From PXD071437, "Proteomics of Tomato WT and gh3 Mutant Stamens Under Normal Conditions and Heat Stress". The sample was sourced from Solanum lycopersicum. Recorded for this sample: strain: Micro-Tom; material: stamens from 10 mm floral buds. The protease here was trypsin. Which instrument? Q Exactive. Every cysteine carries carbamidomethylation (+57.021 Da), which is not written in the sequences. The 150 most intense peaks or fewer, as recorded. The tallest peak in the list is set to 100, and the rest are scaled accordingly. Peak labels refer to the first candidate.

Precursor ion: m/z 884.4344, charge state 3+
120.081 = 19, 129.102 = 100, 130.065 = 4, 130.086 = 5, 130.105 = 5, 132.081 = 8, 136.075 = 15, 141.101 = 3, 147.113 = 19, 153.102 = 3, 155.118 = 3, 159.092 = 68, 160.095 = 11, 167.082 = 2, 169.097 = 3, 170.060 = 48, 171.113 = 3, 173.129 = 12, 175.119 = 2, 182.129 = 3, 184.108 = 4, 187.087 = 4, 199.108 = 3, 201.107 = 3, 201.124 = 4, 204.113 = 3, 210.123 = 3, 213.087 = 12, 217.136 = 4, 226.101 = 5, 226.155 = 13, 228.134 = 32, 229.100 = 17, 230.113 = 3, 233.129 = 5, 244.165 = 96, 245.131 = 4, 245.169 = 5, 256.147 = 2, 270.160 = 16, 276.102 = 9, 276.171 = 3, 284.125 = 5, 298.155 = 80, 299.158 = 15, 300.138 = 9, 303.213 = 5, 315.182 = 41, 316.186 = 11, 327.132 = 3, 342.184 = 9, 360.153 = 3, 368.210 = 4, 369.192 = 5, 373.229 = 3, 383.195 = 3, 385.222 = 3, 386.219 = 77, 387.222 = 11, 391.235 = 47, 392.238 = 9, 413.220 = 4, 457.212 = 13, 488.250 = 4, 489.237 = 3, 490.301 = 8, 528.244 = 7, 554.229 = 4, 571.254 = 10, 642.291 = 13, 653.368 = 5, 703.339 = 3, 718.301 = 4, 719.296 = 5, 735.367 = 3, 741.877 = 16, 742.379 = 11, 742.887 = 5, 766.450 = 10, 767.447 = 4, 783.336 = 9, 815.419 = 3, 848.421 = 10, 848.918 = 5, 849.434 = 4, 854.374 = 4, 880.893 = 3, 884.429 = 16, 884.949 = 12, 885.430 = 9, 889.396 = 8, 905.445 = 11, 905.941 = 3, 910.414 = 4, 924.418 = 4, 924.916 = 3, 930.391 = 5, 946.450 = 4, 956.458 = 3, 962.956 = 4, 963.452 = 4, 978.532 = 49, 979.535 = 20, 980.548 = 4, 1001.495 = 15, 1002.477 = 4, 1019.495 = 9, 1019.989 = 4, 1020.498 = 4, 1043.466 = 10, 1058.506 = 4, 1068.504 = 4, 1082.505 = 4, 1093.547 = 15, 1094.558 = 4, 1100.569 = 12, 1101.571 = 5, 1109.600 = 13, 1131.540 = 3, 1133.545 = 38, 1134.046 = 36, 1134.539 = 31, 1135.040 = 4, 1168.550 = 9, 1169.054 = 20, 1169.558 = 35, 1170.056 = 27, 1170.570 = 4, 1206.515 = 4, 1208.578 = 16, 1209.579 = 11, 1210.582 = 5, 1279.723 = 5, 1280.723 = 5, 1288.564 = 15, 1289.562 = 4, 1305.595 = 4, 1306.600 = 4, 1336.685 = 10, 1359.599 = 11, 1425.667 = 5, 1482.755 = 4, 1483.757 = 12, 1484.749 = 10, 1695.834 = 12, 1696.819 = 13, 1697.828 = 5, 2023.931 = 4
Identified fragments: y1 (147.113), y2 (244.165), y3 (391.235), y4 (490.301), y5 (653.368), y6 (766.450), y8 (978.532), y9 (1093.547), y10 (1208.578), y11 (1336.685), y12 (1483.757), y14 (1695.834), y14^2+ (848.421), y15^2+ (905.445), y16^2+ (962.956), y17^2+ (1019.495), y19^2+ (1133.545), y20^2+ (1169.054), b2 (315.182), b3 (386.219), b8 (956.458), b10 (1168.550), y1-18 (129.102), y1-17 (130.086), y2-18 (226.155), b2-17 (298.155), b3-18 (368.210), b3-17 (369.192), AP-28 internal (141.101), AP internal (169.097), PM-28 internal (201.107), PD internal (213.087), MI-28 internal (217.136), PM internal (229.100), MI internal (245.131), FK internal (276.171), APM internal (300.138), DNP internal (327.132), PMI internal (342.184), APMI internal (413.220), PMID internal (457.212), PDFK internal (488.250), PDLY internal (489.237), PMIDN internal (571.254), imm. F (120.081), imm. Y (136.075), imm. W (159.092), y1-18 isotope (130.105), imm. W isotope (160.095), y2 isotope (245.169), b2-17 isotope (299.158), b2 isotope (316.186), b3 isotope (387.222), y3 isotope (392.238), y6 isotope (767.447), y14^2+ isotope (848.918), y15^2+ isotope (905.941), y16^2+ isotope (963.452), y8 isotope (979.535), y17^2+ isotope (1019.989), y17^2+ 2nd isotope (1020.498), y9 isotope (1094.558), y19^2+ isotope (1134.046), y19^2+ 2nd isotope (1134.539), y19^2+ 3rd isotope (1135.040), y20^2+ isotope (1169.558), y20^2+ 2nd isotope (1170.056), y10 isotope (1209.579), y10 2nd isotope (1210.582), y12 isotope (1484.749)
Candidate: WKAPMIDNPDFKDDPDLYVFPK, probability 99%
Mods: none
Chemical formula: C125H179N27O35S
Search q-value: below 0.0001
Source protein: Calreticulin (A0A3Q7ENN1)
Measured neutral mass: 2650.281 Da
Stretches of unproven order: W1-K2, P4-M5, P9-D10, P15-D16